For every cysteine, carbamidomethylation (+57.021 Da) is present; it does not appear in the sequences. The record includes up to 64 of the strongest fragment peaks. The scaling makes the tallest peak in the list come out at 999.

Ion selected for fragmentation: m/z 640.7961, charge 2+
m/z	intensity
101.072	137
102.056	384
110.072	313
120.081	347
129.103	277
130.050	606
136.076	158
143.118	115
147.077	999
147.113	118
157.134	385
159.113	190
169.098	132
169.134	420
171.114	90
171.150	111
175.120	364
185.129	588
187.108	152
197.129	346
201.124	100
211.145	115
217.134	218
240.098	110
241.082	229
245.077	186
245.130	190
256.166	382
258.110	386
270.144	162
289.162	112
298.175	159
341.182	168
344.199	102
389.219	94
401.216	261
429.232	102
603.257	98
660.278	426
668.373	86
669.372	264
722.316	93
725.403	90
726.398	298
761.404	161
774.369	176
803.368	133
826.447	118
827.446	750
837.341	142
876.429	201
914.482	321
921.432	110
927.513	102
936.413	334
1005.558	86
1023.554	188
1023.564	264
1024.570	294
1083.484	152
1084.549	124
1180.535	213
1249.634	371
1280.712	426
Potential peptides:
  KLM[+15.9949]SWVDEEQ, 0.90
Modifications: oxidation on M3
Elemental formula: C55H85N13O20S
Theoretical neutral mass: 1279.5755 Da
Error: +1.7 ppm
Explained intensity: 19%
Source protein: Ketol-acid reductoisomerase (NADP(+)) (ilvC, A0ABY3YYL1)
Protein's organism: Streptomyces rimosus
Order not shown by the fragments: K1-M3, S4-V6
Peak assignments: {"imm(Q)": 101.072, "imm(E)": 102.056, "y1-17": 130.050, "y1": 147.077, "y2-18": 258.110, "b3": 389.219, "b6": 761.404, "b7": 876.429}

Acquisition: Species: Streptomyces rimosus subsp. rimosus. Experimental condition: material: cells. Digested with trypsin. Instrument = Q Exactive HF. Where isotope peaks gave a fragment's charge, it was converted to its singly charged m/z.